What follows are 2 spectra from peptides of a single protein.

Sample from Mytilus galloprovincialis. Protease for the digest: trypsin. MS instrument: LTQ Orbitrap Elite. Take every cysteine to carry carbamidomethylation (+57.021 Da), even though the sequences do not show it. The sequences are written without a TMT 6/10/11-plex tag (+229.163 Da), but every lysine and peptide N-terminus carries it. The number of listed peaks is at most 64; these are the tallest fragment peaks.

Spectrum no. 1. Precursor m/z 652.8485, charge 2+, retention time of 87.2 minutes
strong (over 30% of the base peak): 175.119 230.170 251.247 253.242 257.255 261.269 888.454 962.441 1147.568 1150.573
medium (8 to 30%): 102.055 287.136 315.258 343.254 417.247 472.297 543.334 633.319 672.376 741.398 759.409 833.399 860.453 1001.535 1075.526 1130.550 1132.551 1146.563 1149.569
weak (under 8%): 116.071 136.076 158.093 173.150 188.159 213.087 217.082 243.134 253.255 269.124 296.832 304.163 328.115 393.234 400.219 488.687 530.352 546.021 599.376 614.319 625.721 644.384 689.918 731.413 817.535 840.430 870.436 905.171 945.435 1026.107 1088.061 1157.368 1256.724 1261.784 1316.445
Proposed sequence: IEAESELER (0.99)
Peak annotations: {"102.055": "immonium E", "158.093": "y1-NH3", "175.119": "y1", "230.170": "cleaved tag", "287.136": "y2-NH3", "304.163": "y2", "315.258": "a1", "343.254": "b1", "400.219": "y3-NH3", "417.247": "y3", "472.297": "b2", "543.334": "b3", "633.319": "y5", "644.384": "a4", "672.376": "b4", "731.413": "a5", "741.398": "b5-H2O", "759.409": "b5", "833.399": "y7", "860.453": "a6", "870.436": "b6-H2O", "888.454": "b6", "962.441": "y8", "1001.535": "b7"}

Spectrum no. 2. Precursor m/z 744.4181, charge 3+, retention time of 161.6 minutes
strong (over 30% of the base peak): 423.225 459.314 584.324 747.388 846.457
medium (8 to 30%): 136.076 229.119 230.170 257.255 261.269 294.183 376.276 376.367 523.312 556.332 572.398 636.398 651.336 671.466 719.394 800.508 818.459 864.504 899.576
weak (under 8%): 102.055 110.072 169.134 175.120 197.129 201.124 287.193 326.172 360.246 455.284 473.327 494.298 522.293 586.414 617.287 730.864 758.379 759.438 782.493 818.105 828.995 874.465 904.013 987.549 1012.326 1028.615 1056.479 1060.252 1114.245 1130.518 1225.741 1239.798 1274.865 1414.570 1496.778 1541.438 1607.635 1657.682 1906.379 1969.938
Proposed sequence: GPAEYVPPVEVEVIM[+15.9949]K (0.99)
Peak annotations: {"102.055": "immonium E", "136.076": "immonium Y", "169.134": "internal-VP-CO", "197.129": "internal-VP", "201.124": "internal-VE-CO", "229.119": "internal-VE", "230.170": "cleaved tag", "287.193": "b1", "294.183": "internal-VPP", "326.172": "internal-PVE", "376.276": "y1", "423.225": "internal-PPVE", "455.284": "b3", "459.314": "y2-CH4SO", "522.293": "internal-PPVEV", "523.312": "y2", "556.332": "a4", "572.398": "y3-CH4SO", "584.324": "b4", "636.398": "y3", "651.336": "internal-PPVEVE", "671.466": "y4-CH4SO", "719.394": "a5", "747.388": "b5", "800.508": "y5-CH4SO", "818.459": "a6", "846.457": "b6", "864.504": "y5", "899.576": "y6-CH4SO", "1028.615": "y7-CH4SO", "1496.778": "b12"}

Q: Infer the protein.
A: Major vault protein (MGAL_10B062589, A0A8B6C847).

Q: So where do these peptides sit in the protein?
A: GPAEYVPPVEVEVIMK (364-379), IEAESELER (744-752).

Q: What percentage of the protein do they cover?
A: Of the 858 residues in the protein, the peptides cover 25, or 3%.